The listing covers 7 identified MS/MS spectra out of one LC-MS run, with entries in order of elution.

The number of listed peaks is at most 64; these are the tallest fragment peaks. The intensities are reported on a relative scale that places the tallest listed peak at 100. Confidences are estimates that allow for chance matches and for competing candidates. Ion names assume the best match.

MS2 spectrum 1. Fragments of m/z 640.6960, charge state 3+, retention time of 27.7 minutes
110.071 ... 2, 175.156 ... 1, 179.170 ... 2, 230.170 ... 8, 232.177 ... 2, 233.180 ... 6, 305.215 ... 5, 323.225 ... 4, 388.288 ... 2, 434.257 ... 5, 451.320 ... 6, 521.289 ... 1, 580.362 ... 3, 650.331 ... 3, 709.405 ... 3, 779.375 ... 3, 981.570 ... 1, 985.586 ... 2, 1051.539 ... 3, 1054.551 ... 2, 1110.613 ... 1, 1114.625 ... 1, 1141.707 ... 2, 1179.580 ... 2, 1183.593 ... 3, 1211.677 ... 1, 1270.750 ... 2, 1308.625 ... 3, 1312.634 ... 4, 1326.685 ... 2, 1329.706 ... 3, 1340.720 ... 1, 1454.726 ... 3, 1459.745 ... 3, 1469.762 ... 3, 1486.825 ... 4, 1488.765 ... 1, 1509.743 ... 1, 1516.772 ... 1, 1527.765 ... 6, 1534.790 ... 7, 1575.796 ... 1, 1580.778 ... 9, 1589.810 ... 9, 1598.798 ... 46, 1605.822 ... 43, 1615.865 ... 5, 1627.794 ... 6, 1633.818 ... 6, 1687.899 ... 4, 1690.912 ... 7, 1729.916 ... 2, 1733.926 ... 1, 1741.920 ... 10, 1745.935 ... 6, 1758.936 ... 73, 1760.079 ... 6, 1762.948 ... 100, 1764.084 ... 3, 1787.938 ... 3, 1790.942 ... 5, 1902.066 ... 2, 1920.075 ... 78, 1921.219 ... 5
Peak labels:
| m/z | ion |
|---|---|
| 1920.075 | parent |
| 451.320 | y(1) |
| 434.257 | b(1) |
| 305.215 | cleaved tag |
| 1486.825 | y(7) |
| 779.375 | b(4) |
| 580.362 | y(2) |
| 709.405 | y(3) |
| 1469.762 | b(7) |
| 650.331 | b(3) |
| 1141.707 | y(4) |
| 1270.750 | y(5) |
| 1340.720 | b(6) |
| 521.289 | b(2) |
| 1211.677 | b(5) |
Candidates, best first:
  (+304.21)-ESEEK(+304.21)EEK(+304.21)	90%

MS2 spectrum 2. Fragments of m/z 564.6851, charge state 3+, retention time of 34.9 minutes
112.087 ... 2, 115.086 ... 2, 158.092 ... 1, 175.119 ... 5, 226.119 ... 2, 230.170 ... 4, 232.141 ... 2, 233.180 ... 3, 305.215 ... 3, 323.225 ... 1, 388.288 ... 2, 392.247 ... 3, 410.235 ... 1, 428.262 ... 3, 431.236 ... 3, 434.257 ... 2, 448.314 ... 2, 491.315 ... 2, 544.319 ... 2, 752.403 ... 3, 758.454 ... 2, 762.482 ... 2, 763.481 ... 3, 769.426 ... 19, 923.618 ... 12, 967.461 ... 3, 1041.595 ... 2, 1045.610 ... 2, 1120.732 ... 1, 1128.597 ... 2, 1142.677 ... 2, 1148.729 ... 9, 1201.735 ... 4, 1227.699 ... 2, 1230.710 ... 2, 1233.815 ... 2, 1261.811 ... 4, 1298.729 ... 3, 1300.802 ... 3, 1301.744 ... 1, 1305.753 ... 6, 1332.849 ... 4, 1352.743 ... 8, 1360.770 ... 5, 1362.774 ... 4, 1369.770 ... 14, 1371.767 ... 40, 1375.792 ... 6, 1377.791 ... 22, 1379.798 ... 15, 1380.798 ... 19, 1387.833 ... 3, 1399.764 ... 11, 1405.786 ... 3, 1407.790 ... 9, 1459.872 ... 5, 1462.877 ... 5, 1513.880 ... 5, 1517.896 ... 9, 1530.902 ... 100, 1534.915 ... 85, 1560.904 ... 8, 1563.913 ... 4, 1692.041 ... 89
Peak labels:
| m/z | ion |
|---|---|
| 1692.041 | parent |
| 769.426 | y(7) |
| 923.618 | b(3) |
| 1148.729 | b(5) |
| 175.119 | y(1) |
| 1261.811 | b(6) |
| 1332.849 | b(7) |
| 1201.735 | y(8) |
| 305.215 | cleaved tag |
| 392.247 | b(1) |
| 1300.802 | y(9) |
| 752.403 | y(7)-NH3 |
| 431.236 | y(4) |
| 491.315 | b(2) |
| 1233.815 | a(6) |
| 232.141 | y(2) |
| 112.087 | R-NH3 immonium |
| 544.319 | y(5) |
| 158.092 | y(1)-NH3 |
| 1120.732 | a(5) |
Candidates, best first:
  (+304.21)-SVK(+304.21)PQLAQGR	90%

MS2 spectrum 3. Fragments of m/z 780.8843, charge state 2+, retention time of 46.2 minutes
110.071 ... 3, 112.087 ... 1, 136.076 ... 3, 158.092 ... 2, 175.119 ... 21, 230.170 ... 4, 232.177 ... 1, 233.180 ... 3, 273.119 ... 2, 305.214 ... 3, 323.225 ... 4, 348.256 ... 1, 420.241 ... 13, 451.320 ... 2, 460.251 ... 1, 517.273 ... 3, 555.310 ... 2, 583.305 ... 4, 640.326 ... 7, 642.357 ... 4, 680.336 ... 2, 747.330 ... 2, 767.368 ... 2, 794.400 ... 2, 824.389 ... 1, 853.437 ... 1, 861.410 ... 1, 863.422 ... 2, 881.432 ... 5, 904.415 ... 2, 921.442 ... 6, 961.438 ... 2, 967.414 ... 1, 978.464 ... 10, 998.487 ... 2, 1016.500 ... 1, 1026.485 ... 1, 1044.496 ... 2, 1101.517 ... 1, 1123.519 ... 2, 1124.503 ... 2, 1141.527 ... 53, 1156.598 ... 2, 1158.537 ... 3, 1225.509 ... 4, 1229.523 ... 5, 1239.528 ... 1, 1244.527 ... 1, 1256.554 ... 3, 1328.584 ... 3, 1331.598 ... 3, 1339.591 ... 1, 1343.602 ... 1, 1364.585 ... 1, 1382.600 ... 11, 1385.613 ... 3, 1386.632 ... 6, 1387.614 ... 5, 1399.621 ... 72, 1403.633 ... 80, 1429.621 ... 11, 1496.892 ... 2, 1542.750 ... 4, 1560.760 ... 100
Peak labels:
| m/z | ion |
|---|---|
| 1560.760 | parent |
| 1141.527 | y(11) |
| 175.119 | y(1) |
| 420.241 | b(1) |
| 978.464 | y(10) |
| 640.326 | b(3) |
| 921.442 | y(9) |
| 881.432 | b(6) |
| 583.305 | b(2) |
| 1158.537 | b(9) |
| 305.214 | cleaved tag |
| 136.076 | Y immonium |
| 517.273 | y(5) |
| 273.119 | y(2)-NH3 |
| 680.336 | y(6) |
| 863.422 | b(6)-H2O |
| 794.400 | b(5) |
| 904.415 | y(9)-NH3 |
| 1123.519 | y(11)-H2O |
| 961.438 | y(10)-NH3 |
| 1124.503 | y(11)-NH3 |
| 1044.496 | b(7) |
| 767.368 | y(7) |
| 158.092 | y(1)-NH3 |
| 555.310 | a(2) |
| 1101.517 | b(8) |
| 824.389 | y(8) |
| 112.087 | R-NH3 immonium |
| 1016.500 | a(7) |
| 460.251 | y(4) |
| 1026.485 | b(7)-H2O |
| 853.437 | a(6) |
Candidates, best first:
  (+304.21)-DYGPGSYGGLDR	99%

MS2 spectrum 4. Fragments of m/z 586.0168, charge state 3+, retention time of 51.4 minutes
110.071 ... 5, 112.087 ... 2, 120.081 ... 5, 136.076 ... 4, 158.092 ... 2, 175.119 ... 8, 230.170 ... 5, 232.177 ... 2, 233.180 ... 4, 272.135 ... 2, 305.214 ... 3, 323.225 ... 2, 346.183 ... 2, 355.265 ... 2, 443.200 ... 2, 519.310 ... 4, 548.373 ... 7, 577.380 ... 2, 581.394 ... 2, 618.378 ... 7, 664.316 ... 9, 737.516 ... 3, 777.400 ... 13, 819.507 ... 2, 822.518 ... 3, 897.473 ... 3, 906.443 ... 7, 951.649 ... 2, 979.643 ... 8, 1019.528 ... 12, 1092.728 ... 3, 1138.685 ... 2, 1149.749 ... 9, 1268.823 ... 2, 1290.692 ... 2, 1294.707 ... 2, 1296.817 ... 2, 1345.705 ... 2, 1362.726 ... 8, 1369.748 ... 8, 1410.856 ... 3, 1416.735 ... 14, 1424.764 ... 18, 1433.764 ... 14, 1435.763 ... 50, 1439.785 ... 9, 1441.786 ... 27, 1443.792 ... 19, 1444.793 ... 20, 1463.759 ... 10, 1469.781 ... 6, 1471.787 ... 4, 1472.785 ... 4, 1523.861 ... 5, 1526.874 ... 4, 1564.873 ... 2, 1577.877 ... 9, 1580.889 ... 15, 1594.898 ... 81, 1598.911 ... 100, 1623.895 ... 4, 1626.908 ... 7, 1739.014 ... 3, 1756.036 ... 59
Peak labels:
| m/z | ion |
|---|---|
| 1756.036 | parent |
| 777.400 | y(7) |
| 1019.528 | y(9) |
| 1149.749 | b(5) |
| 664.316 | y(6) |
| 175.119 | y(1) |
| 979.643 | b(3) |
| 906.443 | y(8) |
| 120.081 | F immonium |
| 305.214 | cleaved tag |
| 1410.856 | b(7) |
| 1092.728 | b(4) |
| 737.516 | b(1) |
| 1296.817 | b(6) |
| 443.200 | y(4)-NH3 |
| 112.087 | R-NH3 immonium |
| 951.649 | a(3) |
| 158.092 | y(1)-NH3 |
| 272.135 | y(2)-NH3 |
| 1268.823 | a(6) |
| 346.183 | y(3) |
Candidates, best first:
  (+304.21)-K(+304.21)LEIGFNGNR	90%

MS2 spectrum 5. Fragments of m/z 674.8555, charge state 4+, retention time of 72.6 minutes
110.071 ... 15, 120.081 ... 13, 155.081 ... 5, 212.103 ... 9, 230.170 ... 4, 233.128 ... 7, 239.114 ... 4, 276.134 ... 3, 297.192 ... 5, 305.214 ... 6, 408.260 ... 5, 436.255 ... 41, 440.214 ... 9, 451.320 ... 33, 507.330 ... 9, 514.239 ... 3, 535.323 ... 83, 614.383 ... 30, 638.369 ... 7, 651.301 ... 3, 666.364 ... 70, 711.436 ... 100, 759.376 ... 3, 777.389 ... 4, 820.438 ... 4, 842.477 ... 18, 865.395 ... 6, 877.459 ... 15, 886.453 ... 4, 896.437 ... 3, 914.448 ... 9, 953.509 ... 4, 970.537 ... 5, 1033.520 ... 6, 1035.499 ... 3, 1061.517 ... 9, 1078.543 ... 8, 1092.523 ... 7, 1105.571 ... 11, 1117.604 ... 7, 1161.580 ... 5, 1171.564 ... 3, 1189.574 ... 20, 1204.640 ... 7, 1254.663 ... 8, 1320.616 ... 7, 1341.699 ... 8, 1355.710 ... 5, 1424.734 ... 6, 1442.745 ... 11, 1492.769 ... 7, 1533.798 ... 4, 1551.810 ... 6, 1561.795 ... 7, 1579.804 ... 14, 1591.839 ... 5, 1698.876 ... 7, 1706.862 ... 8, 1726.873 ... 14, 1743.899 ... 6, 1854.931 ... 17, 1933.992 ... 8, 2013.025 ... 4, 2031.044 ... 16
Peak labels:
| m/z | ion |
|---|---|
| 711.436 | y(3) |
| 535.323 | b(2) |
| 666.364 | b(3) |
| 436.255 | b(1) |
| 451.320 | y(1) |
| 614.383 | y(2) |
| 842.477 | y(4) |
| 1854.931 | b(14) |
| 2031.044 | y(15) |
| 877.459 | b(6) |
| 110.071 | H immonium |
| 1726.873 | b(13) |
| 1579.804 | b(12) |
| 120.081 | F immonium |
| 1442.745 | b(11) |
| 1105.571 | b(8) |
| 507.330 | a(2) |
| 212.103 | int. PGG |
| 440.214 | int. PGGID |
| 1706.862 | y(11) |
| 1254.663 | y(7) |
| 1341.699 | b(10) |
| 1933.992 | y(14) |
| 1698.876 | a(13) |
| 1117.604 | y(6) |
| 1492.769 | y(9) |
| 1204.640 | b(9) |
| 1561.795 | b(12)-H2O |
| 638.369 | a(3) |
| 305.214 | cleaved tag |
| 1424.734 | b(11)-H2O |
| 1551.810 | a(12) |
| 155.081 | int. PG |
| 1355.710 | y(8) |
| 408.260 | a(1) |
| 1591.839 | y(10) |
| 970.537 | y(5) |
| 820.438 | b(5) |
| 2013.025 | y(15)-H2O |
| 953.509 | y(5)-NH3 |
| 239.114 | int. HT |
| 514.239 | int. THFQ |
| 276.134 | int. FQ |
Candidates, best first:
  (+304.21)-MVMPGGIDVHTHFQMPYK(+304.21)	99%

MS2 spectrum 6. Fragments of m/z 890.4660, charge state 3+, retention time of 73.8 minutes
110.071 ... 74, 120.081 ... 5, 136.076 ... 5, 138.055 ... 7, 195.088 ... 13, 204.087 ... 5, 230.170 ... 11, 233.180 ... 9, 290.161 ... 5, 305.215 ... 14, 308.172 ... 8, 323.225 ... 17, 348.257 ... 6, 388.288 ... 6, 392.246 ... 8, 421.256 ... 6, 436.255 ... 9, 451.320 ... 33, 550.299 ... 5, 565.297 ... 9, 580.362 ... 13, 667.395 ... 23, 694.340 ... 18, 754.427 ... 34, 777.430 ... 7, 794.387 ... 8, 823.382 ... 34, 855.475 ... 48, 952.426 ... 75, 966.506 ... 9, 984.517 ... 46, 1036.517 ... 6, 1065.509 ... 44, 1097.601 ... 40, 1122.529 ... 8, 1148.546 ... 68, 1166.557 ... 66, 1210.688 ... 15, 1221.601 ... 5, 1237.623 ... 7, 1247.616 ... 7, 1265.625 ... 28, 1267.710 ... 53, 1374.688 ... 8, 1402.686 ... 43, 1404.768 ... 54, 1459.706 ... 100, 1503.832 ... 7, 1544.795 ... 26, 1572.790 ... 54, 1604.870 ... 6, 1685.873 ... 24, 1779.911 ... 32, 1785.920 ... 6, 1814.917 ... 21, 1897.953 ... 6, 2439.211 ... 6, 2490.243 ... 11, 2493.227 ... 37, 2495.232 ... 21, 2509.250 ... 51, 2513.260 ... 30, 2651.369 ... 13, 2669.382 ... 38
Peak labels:
| m/z | ion |
|---|---|
| 1459.706 | b(10) |
| 952.426 | b(5) |
| 110.071 | H immonium |
| 1148.546 | b(7)-H2O |
| 1166.557 | b(7) |
| 1572.790 | b(11) |
| 1404.768 | y(10) |
| 1267.710 | y(9) |
| 855.475 | y(5) |
| 984.517 | y(6) |
| 1065.509 | b(6) |
| 1402.686 | b(9) |
| 1097.601 | y(7) |
| 2669.382 | parent |
| 823.382 | b(4) |
| 754.427 | y(4) |
| 451.320 | y(1) |
| 1265.625 | b(8) |
| 1544.795 | a(11) |
| 1685.873 | b(12) |
| 667.395 | y(3) |
| 1814.917 | b(13) |
| 694.340 | b(3) |
| 1210.688 | y(8) |
| 305.215 | cleaved tag |
| 195.088 | int. HG |
| 580.362 | y(2) |
| 565.297 | b(2) |
| 966.506 | y(6)-H2O |
| 436.255 | b(1) |
| 1374.688 | a(9) |
| 308.172 | int. HGL |
| 1247.616 | b(8)-H2O |
| 1503.832 | y(11) |
| 1237.623 | a(8) |
| 1897.953 | b(14)-H2O |
| 1036.517 | b(16)-H2O++ |
| 1604.870 | y(12) |
| 421.256 | int. HGLL |
Candidates, best first:
  (+304.21)-MEEEELTVHGLLETSSEK(+304.21)	99%

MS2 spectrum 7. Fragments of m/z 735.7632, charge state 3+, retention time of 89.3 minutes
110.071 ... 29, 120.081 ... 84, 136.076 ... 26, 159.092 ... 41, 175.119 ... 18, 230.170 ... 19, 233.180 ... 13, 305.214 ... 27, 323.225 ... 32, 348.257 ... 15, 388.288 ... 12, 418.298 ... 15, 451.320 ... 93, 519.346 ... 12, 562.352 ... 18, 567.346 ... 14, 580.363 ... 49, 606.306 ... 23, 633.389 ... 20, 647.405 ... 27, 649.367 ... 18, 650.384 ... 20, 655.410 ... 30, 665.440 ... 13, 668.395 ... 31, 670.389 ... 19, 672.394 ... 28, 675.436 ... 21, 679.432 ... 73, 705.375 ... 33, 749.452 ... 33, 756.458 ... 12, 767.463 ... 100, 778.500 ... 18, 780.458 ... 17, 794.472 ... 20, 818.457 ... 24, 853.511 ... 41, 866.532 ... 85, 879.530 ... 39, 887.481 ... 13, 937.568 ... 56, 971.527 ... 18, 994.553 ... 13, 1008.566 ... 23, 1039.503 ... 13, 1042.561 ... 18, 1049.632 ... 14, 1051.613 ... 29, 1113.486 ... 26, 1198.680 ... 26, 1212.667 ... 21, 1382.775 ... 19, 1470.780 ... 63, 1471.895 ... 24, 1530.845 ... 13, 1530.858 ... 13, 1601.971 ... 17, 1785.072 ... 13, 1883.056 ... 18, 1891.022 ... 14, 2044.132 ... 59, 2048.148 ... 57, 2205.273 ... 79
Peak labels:
| m/z | ion |
|---|---|
| 767.463 | b(4) |
| 451.320 | y(1) |
| 866.532 | b(5) |
| 120.081 | F immonium |
| 2205.273 | parent |
| 679.432 | y(3) |
| 937.568 | b(6) |
| 580.363 | y(2) |
| 749.452 | b(4)-H2O |
| 668.395 | b(3) |
| 1051.613 | b(7) |
| 305.214 | cleaved tag |
| 1198.680 | b(8) |
| 136.076 | Y immonium |
| 650.384 | b(3)-H2O |
| 562.352 | y(2)-H2O |
| 778.500 | y(4) |
| 567.346 | b(2) |
Candidates, best first:
  (+304.21)-YVTVVANFGATVVEK(+304.21)	99%

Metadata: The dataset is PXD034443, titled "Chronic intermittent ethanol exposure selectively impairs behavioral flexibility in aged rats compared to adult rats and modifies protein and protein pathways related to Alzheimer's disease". Sample source (organism): Rattus norvegicus. The sample: material: hippocampus; time: aged (70 weeks old at start); tmt mix: ethanol gavage and water gavage rats; fraction: 15. Enzymatic digestion was performed using trypsin. MS/MS acquired on Q Exactive HF.